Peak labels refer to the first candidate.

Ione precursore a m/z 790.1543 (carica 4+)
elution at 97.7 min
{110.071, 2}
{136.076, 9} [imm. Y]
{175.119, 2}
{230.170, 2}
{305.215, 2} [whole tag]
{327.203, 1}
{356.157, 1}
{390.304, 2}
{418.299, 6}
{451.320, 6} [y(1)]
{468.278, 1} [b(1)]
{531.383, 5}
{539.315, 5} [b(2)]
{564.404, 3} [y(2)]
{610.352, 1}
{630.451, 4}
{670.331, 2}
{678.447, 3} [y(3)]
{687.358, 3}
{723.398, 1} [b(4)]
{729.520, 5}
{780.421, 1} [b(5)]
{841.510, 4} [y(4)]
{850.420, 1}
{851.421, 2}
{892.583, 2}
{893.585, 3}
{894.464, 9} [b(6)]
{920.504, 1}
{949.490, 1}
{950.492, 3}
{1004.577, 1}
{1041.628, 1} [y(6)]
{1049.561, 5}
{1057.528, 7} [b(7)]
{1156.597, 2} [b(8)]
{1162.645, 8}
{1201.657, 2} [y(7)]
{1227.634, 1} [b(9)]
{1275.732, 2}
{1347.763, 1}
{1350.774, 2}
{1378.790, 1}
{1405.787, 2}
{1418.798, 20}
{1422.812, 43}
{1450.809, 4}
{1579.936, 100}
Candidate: [+304.2071]-YAPSGNYVAC[+57.0215]GGLDNIC[+57.0215]SIYNLK[+304.2071] (confidence 0.99)
Molecular formula: C127[13C]14H219N31[15N]4O42S2
Theoretical neutral mass: 3156.5869 Da
Mass error: +0.4 ppm
Explained intensity: 19%
Bonds covered: 14 of 22
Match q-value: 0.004
Measured neutral mass: 3156.588 Da
Cleavage: one end was not made by the enzyme

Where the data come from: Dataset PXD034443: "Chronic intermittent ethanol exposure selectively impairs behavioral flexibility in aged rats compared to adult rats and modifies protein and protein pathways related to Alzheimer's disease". The sample was obtained from Rattus norvegicus. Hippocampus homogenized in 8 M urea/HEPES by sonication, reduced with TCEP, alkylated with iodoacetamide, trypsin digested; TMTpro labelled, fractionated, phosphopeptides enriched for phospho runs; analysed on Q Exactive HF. Digestion: trypsin. Acquired on Q Exactive HF.